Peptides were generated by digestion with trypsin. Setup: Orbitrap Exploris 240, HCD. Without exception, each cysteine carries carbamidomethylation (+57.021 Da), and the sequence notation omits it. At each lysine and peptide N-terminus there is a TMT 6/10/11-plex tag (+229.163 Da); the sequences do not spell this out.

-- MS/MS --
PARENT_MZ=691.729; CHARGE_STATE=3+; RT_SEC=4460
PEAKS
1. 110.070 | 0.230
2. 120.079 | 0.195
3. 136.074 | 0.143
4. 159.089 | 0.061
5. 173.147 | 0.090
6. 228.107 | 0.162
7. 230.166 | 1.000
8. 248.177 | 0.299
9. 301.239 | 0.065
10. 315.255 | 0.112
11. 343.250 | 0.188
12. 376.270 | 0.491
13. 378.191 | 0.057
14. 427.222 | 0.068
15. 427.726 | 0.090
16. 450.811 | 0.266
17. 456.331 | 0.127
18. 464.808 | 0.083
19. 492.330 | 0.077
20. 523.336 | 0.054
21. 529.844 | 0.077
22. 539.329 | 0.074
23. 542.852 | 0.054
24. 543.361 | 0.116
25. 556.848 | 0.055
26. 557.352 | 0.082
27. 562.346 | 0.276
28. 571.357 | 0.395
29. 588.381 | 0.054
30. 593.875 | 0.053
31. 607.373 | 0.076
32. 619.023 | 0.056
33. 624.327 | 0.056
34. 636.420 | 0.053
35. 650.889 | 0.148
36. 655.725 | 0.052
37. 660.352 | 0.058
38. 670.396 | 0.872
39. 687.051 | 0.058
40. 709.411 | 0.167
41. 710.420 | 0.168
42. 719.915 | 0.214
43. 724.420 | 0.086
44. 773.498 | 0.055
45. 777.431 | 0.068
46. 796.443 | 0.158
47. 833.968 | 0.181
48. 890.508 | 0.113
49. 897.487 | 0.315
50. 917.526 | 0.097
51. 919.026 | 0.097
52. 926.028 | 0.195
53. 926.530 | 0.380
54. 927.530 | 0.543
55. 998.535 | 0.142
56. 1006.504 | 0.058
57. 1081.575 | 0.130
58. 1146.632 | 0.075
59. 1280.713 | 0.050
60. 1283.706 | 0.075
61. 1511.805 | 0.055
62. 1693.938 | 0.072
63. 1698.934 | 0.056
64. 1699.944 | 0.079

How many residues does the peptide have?
Its length is 11 residues.

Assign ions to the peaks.
120.08 immonium F; 159.09 immonium W; 230.17 cleaved tag; 315.26 a1+; 343.25 b1+; 376.27 y1+; 456.33 b2+; 464.81 b4++; 543.36 a3+; 562.35 y2+; 571.36 b3+; 670.40 prec-CH4SO+++; 709.41 y3+; 796.44 y4+; 897.49 y5+; 998.54 y6+; 1081.58 y7-CH4SO+

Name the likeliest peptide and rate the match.
LLDKM(+15.99)TTSFWK
Match confidence: confident
Could also be: none

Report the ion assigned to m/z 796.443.
The peak at m/z 796.443 is the ion y4+, which here means the last 4 residues (SFWK), charge 1+.

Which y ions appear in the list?
y1, y2, y3, y4, y5 and y6.

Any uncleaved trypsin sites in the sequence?
Yes: after K4 (1 in all).

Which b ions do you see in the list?
b1, b2, b3 and b4.